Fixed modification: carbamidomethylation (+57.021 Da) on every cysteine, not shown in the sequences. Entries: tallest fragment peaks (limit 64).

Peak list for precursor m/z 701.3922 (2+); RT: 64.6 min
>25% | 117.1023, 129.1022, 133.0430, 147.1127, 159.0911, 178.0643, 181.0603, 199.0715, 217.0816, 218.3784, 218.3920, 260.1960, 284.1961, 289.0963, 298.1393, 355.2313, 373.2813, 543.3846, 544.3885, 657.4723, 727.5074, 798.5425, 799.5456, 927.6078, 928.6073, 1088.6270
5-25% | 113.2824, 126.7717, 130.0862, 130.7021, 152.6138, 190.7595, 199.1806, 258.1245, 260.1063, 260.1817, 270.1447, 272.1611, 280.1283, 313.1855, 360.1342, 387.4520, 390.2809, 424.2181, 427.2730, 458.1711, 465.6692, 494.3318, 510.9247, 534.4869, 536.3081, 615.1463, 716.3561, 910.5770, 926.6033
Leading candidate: ESVCQAALGLILK - secure
PTMs: only the fixed ones
Chemical formula: C61H108N16O19S
Monoisotopic mass: 1400.7697 Da
Precursor error: +0.1 ppm
Backbone bonds with an ion: 8 of 12
Residues whose order the peaks leave open: E1-S2, V3-C4, A7-L8, G9-L10
Ions assigned:
199.0715 b2-18
133.0430 Imm-C(cam)
260.1960 y2
147.1127 y1
298.1393 b3-18
727.5074 y7
217.0816 b2
284.1961 internal-LGL
543.3846 y5
798.5425 y8
373.2813 y3
129.1022 y1-18
355.2313 internal-ALGL
926.6033 y9
313.1855 internal-AALG
360.1342 internal-CQA
458.1711 b4-18
130.0862 y1-17

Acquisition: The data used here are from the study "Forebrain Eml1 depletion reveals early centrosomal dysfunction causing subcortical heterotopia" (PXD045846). Source organism: Mus musculus. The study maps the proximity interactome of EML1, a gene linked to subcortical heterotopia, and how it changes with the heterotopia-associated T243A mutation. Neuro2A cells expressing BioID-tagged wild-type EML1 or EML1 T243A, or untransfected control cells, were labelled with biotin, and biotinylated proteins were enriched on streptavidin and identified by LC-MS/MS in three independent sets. Sample conditions: strain: Neuro2A; material: cells; genotype: BioID-EML1 T243A mutant; treatment: biotin; dose: 0.05 mM; extract: streptavidin pull-down of biotinylated proteins. The digest was prepared with trypsin. Run on Q Exactive, fragmented with HCD.